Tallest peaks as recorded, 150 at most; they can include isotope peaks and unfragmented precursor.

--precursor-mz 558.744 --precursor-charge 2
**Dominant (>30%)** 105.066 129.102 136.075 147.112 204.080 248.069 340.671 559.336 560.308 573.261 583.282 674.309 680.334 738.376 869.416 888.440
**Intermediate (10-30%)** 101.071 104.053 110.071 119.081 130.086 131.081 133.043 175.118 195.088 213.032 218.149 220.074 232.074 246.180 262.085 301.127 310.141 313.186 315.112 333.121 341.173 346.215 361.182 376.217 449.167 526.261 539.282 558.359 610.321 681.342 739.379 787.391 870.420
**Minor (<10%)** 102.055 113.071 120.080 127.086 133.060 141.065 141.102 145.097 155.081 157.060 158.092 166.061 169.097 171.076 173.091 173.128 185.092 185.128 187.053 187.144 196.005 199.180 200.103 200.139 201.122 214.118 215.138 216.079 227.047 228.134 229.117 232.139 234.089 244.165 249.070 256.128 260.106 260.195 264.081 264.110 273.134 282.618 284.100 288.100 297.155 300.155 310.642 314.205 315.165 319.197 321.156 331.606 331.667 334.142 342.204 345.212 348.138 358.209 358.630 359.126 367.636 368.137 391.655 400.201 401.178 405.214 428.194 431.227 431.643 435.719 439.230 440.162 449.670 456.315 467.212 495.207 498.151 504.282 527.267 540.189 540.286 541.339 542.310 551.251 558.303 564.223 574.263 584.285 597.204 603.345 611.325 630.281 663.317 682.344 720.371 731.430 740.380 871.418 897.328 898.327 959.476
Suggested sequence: SC[Carbamidomethyl]MGAAYGTAK
ID confidence: firm
Competing matches: none
Chemical formula: C45H73N13O16S2; Precursor neutral mass: 1115.473 Da
Peak assignments: imm M at 104.053, y1-H2O at 129.102, y1-NH3 at 130.086, imm C(cam) at 133.043, imm Y at 136.075, y1 at 147.112, internal-GAA at 200.103, y2-H2O at 200.139, y2-NH3 at 201.122, y2 at 218.149, a2 at 220.074, b2 at 248.069, b2 iso1 at 249.070, internal-MGA at 260.106, y3 at 319.197, y4-H2O at 358.209, y8-NH3++ at 361.182, y4 at 376.217, y5 at 539.282, y5 iso1 at 540.286, y6 at 610.321, y6 iso1 at 611.325, y8-H2O at 720.371, y8 at 738.376, y8 iso1 at 739.379, y8 iso2 at 740.380, y9 at 869.416, y9 iso1 at 870.420, y9 iso2 at 871.418

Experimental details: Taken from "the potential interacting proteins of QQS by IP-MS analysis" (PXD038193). In terms of species, the sample is from Arabidopsis thaliana. The study looks for proteins that interact with QQS in Arabidopsis anthers at flower stages 12-15. Anthers from plants overexpressing tagged QQS (35S:QQS-Flag or 35S:QQS-GFP) and from wild type were immunoprecipitated with anti-FLAG or anti-GFP and analysed by MS. Wild type serves as the background control for each tag. The sample: material: anthers; time: flower stage 12-15; genotype: wild type; extract: anti-FLAG immunoprecipitation. The sample was digested using trypsin. Fragmentation was carried out by HCD, with LTQ as the instrument.